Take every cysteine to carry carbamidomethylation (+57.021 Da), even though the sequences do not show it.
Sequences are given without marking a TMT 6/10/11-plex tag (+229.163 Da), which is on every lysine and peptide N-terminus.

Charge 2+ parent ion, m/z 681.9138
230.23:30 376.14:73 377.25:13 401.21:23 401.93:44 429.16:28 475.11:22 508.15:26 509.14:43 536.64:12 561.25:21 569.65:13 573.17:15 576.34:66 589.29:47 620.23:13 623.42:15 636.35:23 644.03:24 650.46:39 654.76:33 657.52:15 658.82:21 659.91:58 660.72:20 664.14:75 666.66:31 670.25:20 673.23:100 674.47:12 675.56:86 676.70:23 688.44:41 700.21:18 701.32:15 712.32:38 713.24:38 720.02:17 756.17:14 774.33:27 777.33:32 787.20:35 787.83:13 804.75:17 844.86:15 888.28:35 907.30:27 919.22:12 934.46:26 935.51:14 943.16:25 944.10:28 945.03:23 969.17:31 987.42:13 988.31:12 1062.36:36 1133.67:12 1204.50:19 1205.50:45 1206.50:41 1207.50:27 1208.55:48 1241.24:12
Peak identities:
376.14 → y1
475.11 → y2
576.34 → y3
675.56 → y4
774.33 → y5
934.46 → y6
1062.36 → y8
429.16 → b3
589.29 → b4
688.44 → b5
787.20 → b6
888.28 → b7
987.42 → b8
670.25 → b5-H2O
401.21 → a3
673.23 → precursor-H2O++
377.25 → y1 13C
676.70 → y4 13C
935.51 → y6 13C
Best hit: AGACVVTVK, very strong
Elemental formula: C54[13C]8H109N13[15N]2O16S | Monoisotopic mass: 1361.8107 Da | Mass error: +1.8 ppm | Matched intensity: 39%

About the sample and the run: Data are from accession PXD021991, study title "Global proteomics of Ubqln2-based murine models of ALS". The study covers Homo sapiens and Mus musculus. The sample: material: hippocampus; tmt channels: Ubqln2 knockout and wild type littermates mixed; method: TMT10-plex SPS-MS3, Orbitrap Fusion; fraction: 11. Peptides were generated by digestion with trypsin. MS2 fragmentation method: CID. Fragments were measured at unit resolution, so match them within 0.5 m/z.